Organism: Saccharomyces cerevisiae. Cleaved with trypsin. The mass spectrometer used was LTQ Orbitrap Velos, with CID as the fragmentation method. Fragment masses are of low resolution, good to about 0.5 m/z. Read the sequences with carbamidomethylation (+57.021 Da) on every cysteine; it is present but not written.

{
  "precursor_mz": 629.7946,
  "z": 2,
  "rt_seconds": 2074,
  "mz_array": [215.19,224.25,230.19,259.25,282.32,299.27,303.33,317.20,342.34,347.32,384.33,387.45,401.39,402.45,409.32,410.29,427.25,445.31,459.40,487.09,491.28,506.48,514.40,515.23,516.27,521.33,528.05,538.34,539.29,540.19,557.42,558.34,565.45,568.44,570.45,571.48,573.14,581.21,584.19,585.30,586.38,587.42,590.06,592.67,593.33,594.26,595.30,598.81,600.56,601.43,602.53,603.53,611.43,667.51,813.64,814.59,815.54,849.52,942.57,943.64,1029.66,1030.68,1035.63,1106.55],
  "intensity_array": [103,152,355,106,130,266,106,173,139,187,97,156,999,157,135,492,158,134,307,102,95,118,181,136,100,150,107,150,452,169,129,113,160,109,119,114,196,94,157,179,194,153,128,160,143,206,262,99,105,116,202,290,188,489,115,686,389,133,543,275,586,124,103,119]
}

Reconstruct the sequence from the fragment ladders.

The precursor, m/z 629.7946 with charge state 2+, has neutral mass 1257.575 Da.

y series, C-terminal end first, starting from the mass of water plus a proton (19.018):
y? 224.25: +205.23 = unidentified residues
y? 410.29: +186.04 = W
y? 539.29: +129.00 = E
y? 667.51: +128.22 = K/Q
y? 814.59: +147.08 = F
y? 942.57: +127.98 = K/Q
y? 1029.66: +87.09 = S
Between the last y ion and the whole peptide (MH+): 228.92 = possibly D + N, or K/Q + T (order not shown)

b ions in order from the N-terminus, measured from a proton (1.007):
b2 230.19: +229.18 = possibly D + N, or K/Q + T (order not shown)
b3 317.20: +87.01 = S
b4 445.31: +128.11 = K/Q
b? 849.52: +404.21 = unidentified residues
b? 1035.63: +186.11 = W
b? 1106.55: +70.92 = A
Delta mass, final b ion to full peptide (MH+ minus water): 134.02 = unidentified residues

From these steps alone: <229.18>S(K/Q)F(K/Q)EWA<134.02>.

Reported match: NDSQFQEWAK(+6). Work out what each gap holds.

The gap of 229.18 is ND, calculated 229.070.
The gap of 134.02 is K(+6), calculated 134.115.
Calculated mass 1257.572 Da; observed 1257.575 Da.

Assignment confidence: 99%
What each peak is:
224.25 → y2
230.19 → b2
299.27 → b3-H2O
317.20 → b3
410.29 → y3
427.25 → b4-H2O
445.31 → b4
521.33 → y4-H2O
539.29 → y4
540.19 → y4 iso1
573.14 → y9++
667.51 → y5
814.59 → y6
815.54 → y6 iso1
849.52 → b7
942.57 → y7
943.64 → y7 iso1
1029.66 → y8
1030.68 → y8 iso1
1035.63 → b8
1106.55 → b9